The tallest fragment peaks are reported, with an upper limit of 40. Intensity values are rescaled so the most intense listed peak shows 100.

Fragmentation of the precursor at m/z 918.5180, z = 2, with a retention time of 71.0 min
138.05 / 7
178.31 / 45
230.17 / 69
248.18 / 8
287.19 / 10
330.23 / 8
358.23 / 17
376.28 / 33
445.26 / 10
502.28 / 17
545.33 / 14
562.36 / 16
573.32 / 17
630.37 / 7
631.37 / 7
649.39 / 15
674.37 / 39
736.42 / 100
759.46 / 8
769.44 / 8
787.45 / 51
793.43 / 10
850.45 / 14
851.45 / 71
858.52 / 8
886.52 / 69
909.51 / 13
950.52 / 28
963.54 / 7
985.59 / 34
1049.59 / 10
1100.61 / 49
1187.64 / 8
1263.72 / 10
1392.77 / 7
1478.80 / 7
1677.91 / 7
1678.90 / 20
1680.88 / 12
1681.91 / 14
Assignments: 376.28 is y1 | 562.36 is y2 | 649.39 is y3 | 736.42 is y4 | 851.45 is y5 | 950.52 is y6 | 1049.59 is y7 | 1263.72 is y9 | 1478.80 is y12 | 287.19 is b1 | 358.23 is b2 | 445.26 is b3 | 502.28 is b4 | 573.32 is b5 | 674.37 is b6 | 787.45 is b7 | 886.52 is b8 | 985.59 is b9 | 1100.61 is b10 | 1187.64 is b11 | 545.33 is y2-NH3 | 769.44 is b7-H2O | 330.23 is a2 | 759.46 is a7 | 858.52 is a8 | 909.51 is precursor-H2O²⁺ | 230.17 is intact tag
Candidate peptides:
1. (+229.16)-GASGATLVVN(+0.98)SSWK(+229.16) [0.99]
Modifications: a TMT 6/10/11-plex tag on the N-terminus, deamidation on N10 and a TMT 6/10/11-plex tag on K14
Elemental formula: C76[13C]8H136N18[15N]2O25
Share of listed intensity explained: 82%
Bonds covered: 13 of 13
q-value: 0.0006

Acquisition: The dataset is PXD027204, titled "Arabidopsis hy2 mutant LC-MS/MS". The material is from Arabidopsis thaliana. Sample details: strain: Col-4; material: seedlings; genotype: wild type; medium: half-strength Murashige and Skoog, 1% sucrose, agar; fraction: 5. Enzyme used for proteolysis: trypsin. Precursors were fragmented using HCD; instrument: Orbitrap Fusion Lumos.